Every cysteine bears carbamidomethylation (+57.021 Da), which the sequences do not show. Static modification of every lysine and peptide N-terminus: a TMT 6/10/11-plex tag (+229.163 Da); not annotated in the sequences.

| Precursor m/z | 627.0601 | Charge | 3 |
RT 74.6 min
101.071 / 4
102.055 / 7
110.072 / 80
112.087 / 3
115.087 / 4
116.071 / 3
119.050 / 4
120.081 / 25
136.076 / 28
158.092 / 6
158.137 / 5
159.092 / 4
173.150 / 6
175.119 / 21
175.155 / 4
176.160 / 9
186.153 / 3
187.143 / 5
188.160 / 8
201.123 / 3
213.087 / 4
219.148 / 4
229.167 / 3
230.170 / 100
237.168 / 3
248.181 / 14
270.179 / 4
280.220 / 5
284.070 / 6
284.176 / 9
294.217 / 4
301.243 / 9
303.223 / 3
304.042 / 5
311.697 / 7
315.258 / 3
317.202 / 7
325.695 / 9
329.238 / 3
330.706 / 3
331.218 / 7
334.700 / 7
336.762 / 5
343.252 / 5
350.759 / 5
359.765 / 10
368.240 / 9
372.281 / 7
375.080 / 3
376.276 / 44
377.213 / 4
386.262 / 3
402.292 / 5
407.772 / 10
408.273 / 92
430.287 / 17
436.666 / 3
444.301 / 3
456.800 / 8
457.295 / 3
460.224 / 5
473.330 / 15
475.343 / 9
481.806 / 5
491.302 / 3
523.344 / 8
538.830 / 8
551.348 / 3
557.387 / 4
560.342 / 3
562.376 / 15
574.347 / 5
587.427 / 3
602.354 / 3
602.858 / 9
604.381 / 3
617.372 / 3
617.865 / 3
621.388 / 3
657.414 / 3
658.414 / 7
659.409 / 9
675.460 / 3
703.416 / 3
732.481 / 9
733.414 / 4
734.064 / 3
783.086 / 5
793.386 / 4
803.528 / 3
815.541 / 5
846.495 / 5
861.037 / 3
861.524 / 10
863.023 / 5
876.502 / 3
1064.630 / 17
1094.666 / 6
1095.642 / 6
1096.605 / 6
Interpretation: KLN[Deamidated]FNAGLSVK (confidence 0.99)
Precursor mass error: +2.0 ppm; Matched intensity: 40%; Protein: Complement component C9 (C9, Q3MHN2); Observed mass: 1878.158 Da
Ion assignments:
120.08 immonium F
230.17 cleaved tag
294.22 b1++
350.76 b2++
376.28 y1+
408.27 b3++
475.34 y2+
481.81 b4++
538.83 b5++
562.38 y3+
574.35 b6++
587.43 b1+
602.86 b7++
621.39 parent-NH3+++
675.46 y4+
732.48 y5+
815.54 b3+
1064.63 y8+

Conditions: Sample organism: Bos taurus. Experimental condition: material: serum. Protease: trypsin. Spectra were acquired on Q Exactive.